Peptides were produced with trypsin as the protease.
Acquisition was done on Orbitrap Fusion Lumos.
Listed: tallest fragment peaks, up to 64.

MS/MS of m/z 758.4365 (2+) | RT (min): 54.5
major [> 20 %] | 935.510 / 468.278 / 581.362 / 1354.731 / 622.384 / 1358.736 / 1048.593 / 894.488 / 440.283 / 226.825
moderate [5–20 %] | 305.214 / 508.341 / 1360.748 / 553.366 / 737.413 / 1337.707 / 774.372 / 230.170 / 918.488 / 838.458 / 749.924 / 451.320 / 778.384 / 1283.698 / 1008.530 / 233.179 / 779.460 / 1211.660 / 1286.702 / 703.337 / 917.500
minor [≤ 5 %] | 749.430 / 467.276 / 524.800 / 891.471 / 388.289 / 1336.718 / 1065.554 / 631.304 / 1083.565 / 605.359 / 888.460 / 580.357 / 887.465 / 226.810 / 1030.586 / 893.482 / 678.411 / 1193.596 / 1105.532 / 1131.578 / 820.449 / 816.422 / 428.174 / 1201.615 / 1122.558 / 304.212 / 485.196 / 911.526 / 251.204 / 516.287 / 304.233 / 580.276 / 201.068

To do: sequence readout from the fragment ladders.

Precursor m/z = 758.4365, charge = 2+, neutral mass = 1514.858 Da.

From the C-terminus, the y series, with water plus one proton (19.018) as its origin:
y1 451.320: +432.302 = K(+304.21)
y2 508.341: +57.021 = G
y3 622.384: +114.043 = N
y4 737.413: +115.029 = D
y5 838.458: +101.045 = T
y6 935.510: +97.052 = P
y7 1048.593: +113.083 = L/I
Step from the final y ion to the whole peptide (MH+): 467.27 = Y with the terminal +304.21

The b ions, taken from the N-terminus, build up from a proton (1.007):
b1 468.278: +467.271 = Y with the terminal +304.21
b2 581.362: +113.084 = L/I
b3 678.411: +97.049 = P
b4 779.460: +101.049 = T
b5 894.488: +115.028 = D
b6 1008.530: +114.042 = N
b7 1065.554: +57.024 = G
The gap from the last b ion to the whole peptide (MH+, less water) is 432.30, which corresponds to K(+304.21)

Match = [TMTpro]-YLPTDNGK[TMTpro], mass (calc.) = 1514.859 Da. Note that the steps do not separate L from I.

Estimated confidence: secure
Assignments:
935.510	y6
468.278	b1
581.362	b2
622.384	y3
1048.593	y7
894.488	b5
440.283	a1
305.214	cleaved tag
508.341	y2
553.366	a2
737.413	y4
918.488	y6-NH3
838.458	y5
749.924	p-NH3^2+
451.320	y1
1008.530	b6
779.460	b4
917.500	y6-H2O
749.430	p-H2O^2+
524.800	y7^2+
1065.554	b7
605.359	y3-NH3
1030.586	y7-H2O
678.411	b3
820.449	y5-H2O
428.174	internal PTDN
485.196	internal PTDNG
516.287	y7-NH3^2+